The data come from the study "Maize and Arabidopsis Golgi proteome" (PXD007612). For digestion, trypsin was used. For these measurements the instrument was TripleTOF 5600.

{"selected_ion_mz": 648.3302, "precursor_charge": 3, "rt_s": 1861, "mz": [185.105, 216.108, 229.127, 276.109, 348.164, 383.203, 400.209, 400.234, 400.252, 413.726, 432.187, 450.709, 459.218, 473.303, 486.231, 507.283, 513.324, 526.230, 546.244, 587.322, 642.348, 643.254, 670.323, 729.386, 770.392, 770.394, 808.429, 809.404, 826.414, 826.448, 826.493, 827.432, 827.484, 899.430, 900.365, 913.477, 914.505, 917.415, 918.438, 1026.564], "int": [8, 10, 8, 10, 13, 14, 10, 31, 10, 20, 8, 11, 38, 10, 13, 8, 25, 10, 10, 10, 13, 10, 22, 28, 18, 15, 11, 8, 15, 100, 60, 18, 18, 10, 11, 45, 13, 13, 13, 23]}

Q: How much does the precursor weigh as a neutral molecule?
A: Neutral mass: 1941.969 Da; formula: (m/z − 1.00728) × 3.

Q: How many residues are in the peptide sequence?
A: Residues: 18.

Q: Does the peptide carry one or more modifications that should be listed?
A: Affirmative: oxidation on M9.

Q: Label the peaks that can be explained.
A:
| m/z | ion |
|---|---|
| 400.234 | y3 +PQR |
| 513.324 | y4 +I |
| 642.348 | y5 +E |
| 729.386 | y6 +S |
| 826.448 | y7 +P |
| 413.726 | y7++ |
| 913.477 | y8 +S |
| 1026.564 | y9 +L |
| 486.231 | b5 |
| 770.392 | b8 +GVQ |
| 917.415 | b9 +M(+15.99) |
| 383.203 | y3-NH3 |
| 808.429 | y7-H2O |
| 809.404 | y7-NH3 |
| 526.230 | b6-NH3 |
| 899.430 | b9-H2O |
| 348.164 | M(+15.99)LS internal |
| 432.187 | GVQM(+15.99) internal |

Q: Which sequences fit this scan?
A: VGSQNGVQM(+15.99)LSPSEIPQR (almost certain, 99%)

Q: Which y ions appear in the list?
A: y3, y4, y5, y6, y7, y8 and y9.